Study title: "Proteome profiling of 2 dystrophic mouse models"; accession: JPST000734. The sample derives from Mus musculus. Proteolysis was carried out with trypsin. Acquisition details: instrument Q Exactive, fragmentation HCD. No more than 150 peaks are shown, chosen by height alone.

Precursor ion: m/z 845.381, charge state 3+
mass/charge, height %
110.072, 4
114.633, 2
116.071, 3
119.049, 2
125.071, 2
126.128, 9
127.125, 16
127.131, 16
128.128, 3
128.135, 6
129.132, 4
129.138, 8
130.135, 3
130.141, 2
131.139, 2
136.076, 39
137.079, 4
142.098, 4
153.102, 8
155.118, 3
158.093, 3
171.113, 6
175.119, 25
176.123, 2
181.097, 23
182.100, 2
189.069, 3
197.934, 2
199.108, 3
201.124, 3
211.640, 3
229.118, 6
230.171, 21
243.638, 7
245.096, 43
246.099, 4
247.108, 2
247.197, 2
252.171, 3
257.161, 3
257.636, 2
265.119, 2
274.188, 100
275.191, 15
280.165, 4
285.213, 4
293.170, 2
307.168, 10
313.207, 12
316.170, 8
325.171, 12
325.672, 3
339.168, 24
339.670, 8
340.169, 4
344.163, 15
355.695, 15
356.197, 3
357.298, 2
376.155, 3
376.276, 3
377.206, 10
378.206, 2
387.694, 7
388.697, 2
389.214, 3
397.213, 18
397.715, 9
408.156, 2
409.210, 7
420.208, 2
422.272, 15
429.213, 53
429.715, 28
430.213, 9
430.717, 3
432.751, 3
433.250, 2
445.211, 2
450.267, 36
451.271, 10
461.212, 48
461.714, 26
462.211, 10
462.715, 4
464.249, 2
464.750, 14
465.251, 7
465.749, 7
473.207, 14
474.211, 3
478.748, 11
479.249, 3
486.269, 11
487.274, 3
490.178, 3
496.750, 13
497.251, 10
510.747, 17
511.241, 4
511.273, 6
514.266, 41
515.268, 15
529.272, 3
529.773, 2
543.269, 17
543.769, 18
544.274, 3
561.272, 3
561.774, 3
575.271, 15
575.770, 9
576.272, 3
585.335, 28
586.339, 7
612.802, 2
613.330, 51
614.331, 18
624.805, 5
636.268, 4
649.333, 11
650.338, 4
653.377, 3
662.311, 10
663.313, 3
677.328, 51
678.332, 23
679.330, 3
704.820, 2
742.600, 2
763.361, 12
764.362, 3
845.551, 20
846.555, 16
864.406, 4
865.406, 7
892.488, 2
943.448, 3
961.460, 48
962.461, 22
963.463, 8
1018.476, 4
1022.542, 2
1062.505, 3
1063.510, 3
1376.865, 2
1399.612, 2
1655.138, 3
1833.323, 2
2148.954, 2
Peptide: (+229.16)-M(+15.99)HYPM(+15.99)VEYC(+57.02)TPTTSGEDVR - near certain
Bond coverage: 14 of 18; Observed mass: 2533.121 Da; Stretches of unproven order: E7-C9, S14-E16
Fragment annotation: 175.119 y1 +R | 274.188 y2 +V | 389.214 y3 +D | 662.311 y6 +SGE | 763.361 y7 +T | 864.406 y8 +T | 961.460 y9 +P | 1062.505 y10 +T | 377.206 b1 +(+229.16)-M(+15.99) | 514.266 b2 +H | 257.636 b2++ | 677.328 b3 +Y | 339.168 b3++ | 387.694 b4++ +P | 461.212 b5++ +M(+15.99) | 510.747 b6++ +V | 158.093 y1-NH3 | 257.161 y2-NH3 | 943.448 y9-H2O | 450.267 b2-CH4SO | 613.330 b3-CH4SO | 486.269 a2 | 649.333 a3 | 171.113 internal TP-CO | 181.097 internal TP-H2O | 199.108 internal TP | 201.124 internal VE-CO | 229.118 internal VE | 245.096 internal PM(+15.99) | 344.163 internal PM(+15.99)V | 376.155 internal M(+15.99)VE | 408.156 internal YPM(+15.99) | 473.207 internal PM(+15.99)VE | 636.268 internal PM(+15.99)VEY | 110.072 imm H | 136.076 imm Y | 230.171 whole tag | 126.128 reporter ion | 127.125 reporter ion | 127.131 reporter ion | 128.128 reporter ion | 128.135 reporter ion | 129.132 reporter ion | 129.138 reporter ion | 130.135 reporter ion | 130.141 reporter ion | 131.139 reporter ion | 137.079 imm Y isotope | 176.123 y1 isotope | 182.100 internal TP-H2O isotope | 246.099 internal PM(+15.99) isotope | 275.191 y2 isotope | 339.670 b3++ isotope | 340.169 b3++ 2nd isotope | 378.206 b1 isotope | 451.271 b2-CH4SO isotope | 461.714 b5++ isotope | 462.211 b5++ 2nd isotope | 462.715 b5++ 3rd isotope | 474.211 internal PM(+15.99)VE isotope | 487.274 a2 isotope | 515.268 b2 isotope | 614.331 b3-CH4SO isotope | 650.338 a3 isotope | 663.313 y6 isotope | 678.332 b3 isotope | 679.330 b3 2nd isotope | 764.362 y7 isotope | 962.461 y9 isotope | 963.463 y9 2nd isotope | 1063.510 y10 isotope